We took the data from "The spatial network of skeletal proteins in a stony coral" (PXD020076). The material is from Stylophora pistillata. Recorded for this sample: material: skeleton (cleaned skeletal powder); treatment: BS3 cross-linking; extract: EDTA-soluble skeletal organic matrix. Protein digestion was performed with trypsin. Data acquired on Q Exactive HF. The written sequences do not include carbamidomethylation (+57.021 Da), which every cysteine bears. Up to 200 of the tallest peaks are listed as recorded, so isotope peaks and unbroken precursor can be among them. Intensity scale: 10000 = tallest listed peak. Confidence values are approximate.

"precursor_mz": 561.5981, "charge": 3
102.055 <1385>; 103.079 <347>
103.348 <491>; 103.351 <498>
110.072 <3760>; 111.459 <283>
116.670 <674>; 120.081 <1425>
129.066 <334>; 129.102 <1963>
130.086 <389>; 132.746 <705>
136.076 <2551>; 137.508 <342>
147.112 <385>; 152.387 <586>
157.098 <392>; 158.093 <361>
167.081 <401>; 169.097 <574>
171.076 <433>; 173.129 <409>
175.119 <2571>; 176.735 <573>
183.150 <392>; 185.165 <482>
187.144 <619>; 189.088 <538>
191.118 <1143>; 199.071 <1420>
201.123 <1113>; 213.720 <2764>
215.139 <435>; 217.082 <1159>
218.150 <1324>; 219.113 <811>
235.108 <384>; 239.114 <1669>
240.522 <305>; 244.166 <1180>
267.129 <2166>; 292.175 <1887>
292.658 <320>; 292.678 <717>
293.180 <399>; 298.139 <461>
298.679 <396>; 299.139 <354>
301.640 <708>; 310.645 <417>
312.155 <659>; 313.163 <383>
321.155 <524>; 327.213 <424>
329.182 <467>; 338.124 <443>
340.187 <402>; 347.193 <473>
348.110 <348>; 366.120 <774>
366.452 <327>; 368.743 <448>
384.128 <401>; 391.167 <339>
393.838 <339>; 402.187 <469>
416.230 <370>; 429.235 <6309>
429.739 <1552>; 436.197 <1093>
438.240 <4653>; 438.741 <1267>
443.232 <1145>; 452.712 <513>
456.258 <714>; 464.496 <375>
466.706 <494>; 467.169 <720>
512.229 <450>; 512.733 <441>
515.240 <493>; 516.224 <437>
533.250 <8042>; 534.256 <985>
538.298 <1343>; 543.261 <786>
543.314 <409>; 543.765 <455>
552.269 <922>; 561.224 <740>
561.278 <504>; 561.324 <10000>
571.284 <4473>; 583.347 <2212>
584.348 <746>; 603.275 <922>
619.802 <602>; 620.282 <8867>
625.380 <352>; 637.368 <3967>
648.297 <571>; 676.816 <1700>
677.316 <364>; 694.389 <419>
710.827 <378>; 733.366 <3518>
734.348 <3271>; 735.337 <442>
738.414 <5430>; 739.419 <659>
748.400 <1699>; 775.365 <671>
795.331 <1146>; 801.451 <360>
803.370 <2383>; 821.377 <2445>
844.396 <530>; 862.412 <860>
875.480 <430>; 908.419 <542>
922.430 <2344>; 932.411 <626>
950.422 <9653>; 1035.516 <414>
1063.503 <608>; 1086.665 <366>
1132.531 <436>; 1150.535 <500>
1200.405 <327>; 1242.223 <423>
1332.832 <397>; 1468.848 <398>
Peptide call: RAVEDYSELSPTCR [high]
Mods: only the fixed ones; Formula: C69H111N21O26S; Monoisotopic mass: 1681.7730 Da; Precursor error: -0.3 ppm; Intensity explained: 42%; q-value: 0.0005; Protein: C3/C5 convertase (C3, A0A2B4SDG2); Location: 1525-1538; Species: Stylophora pistillata; Neutral mass: 1681.772 Da
Fragment annotation: imm(E) (102.055), imm(Y) (136.076), y1-NH3+ (158.093), int(LS-CO) (173.129), y1+ (175.119), int(SE-CO) (189.088), int(SE-H2O) (199.071), int(LS) (201.123), int(SE) (217.082), y4++ (267.129), y5-H2O++ (301.640), y5++ (310.645), b3+ (327.213), b7-H2O++ (402.187), y3+ (436.197), b4+ (456.258), b8-H2O++ (466.706), y4-H2O+ (515.240), y4-NH3+ (516.224), y4+ (533.250), y4+ isotope (534.256), b5+ (571.284), y5+ (620.282), y6+ (733.366), b6+ (734.348), b7-H2O+ (803.370), b7+ (821.377), y7-H2O+ (844.396), y7+ (862.412), a8+ (922.430), b8-H2O+ (932.411), b8+ (950.422), a9+ (1035.516), b9+ (1063.503), b10-H2O+ (1132.531), b10+ (1150.535)